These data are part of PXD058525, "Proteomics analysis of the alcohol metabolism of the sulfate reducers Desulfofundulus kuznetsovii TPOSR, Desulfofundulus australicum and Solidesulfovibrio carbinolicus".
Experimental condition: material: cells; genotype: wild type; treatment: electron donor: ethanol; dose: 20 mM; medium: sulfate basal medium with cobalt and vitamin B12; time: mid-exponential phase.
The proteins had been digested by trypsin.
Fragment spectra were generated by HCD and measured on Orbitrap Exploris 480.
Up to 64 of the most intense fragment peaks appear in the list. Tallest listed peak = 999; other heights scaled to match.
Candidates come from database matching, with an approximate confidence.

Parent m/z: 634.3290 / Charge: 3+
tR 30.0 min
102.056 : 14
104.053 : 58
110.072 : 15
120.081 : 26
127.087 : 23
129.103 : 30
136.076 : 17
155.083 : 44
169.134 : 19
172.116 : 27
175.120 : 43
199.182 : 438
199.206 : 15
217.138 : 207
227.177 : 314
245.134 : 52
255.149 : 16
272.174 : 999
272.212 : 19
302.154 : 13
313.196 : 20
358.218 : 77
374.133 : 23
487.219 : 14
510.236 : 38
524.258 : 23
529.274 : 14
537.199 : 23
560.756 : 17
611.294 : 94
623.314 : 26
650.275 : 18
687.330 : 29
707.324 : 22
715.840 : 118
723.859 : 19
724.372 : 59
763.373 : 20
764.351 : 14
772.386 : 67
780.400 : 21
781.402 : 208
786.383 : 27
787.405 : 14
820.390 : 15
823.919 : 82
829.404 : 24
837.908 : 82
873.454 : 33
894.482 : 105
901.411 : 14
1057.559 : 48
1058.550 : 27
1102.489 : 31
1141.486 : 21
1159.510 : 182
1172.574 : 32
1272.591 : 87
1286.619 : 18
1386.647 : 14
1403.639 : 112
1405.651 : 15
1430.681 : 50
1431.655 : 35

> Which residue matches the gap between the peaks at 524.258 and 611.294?
Between the peaks lies a gap of 87.036, matching serine (S), for which the residue mass is 87.032.

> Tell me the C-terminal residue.
It is arginine (R).

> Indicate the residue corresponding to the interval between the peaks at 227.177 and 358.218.
Observed 131.041, residue mass 131.040, matched to methionine (M).

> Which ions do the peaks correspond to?
y2 (272.174), a2 (199.182), b2 (227.177), y7 (781.402), IM-28 internal (217.138), y13^2 (715.840), y8 (894.482), y5 (611.294), y15^2 (837.908), b3 (358.218), y14^2 (772.386), y6 (724.372), imm M (104.053), IM internal (245.134), y13 (1430.681), y9 (1057.559), y1 (175.120), y10 (1172.574), y12^2 (687.330), y4 (524.258), GSND internal (374.133), y13-17^2 (707.324), y14-18^2 (763.373), y11 (1286.619), imm Y (136.076), y2-17 (255.149), imm H (110.072), y9^2 (529.274), MIG internal (302.154)

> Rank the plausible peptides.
{"LIMIGSNDYLGLSHDPR": "secure, 99%"}